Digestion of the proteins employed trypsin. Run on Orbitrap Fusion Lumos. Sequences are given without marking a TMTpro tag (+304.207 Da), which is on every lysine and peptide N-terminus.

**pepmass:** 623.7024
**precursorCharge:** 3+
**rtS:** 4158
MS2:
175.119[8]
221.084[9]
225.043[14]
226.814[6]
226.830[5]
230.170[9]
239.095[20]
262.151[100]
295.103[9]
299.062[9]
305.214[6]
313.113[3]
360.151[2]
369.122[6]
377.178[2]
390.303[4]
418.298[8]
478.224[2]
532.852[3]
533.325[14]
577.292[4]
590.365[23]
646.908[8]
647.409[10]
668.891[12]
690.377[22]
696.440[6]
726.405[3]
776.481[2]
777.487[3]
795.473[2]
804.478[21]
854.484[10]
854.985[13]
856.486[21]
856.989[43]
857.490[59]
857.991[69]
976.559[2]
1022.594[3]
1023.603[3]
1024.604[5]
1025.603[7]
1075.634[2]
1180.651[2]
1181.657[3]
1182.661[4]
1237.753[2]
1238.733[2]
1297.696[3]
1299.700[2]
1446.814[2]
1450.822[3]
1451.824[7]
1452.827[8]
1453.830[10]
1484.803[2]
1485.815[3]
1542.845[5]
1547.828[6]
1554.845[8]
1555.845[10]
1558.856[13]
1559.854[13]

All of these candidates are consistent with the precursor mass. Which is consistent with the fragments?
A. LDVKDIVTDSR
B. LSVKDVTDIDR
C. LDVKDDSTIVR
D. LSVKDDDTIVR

It's A: LDVKDIVTDSR. The b and y ion matches total 15 for A, 4 for B, 9 for C and 4 for D.

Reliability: 0.99
Identified fragments:
175.119: y(1)
262.151: y(2)
305.214: tag ion
360.151: y(3)-NH3
377.178: y(3)
390.303: a(1)
418.298: b(1)
478.224: y(4)
532.852: b(4)^2
533.325: b(2)
577.292: y(5)
590.365: b(5)^2
646.908: b(6)^2
647.409: internal DVK
668.891: y(9)^2
690.377: y(6)
696.440: b(7)^2
726.405: y(10)^2
795.473: b(9)-H2O^2
804.478: b(9)^2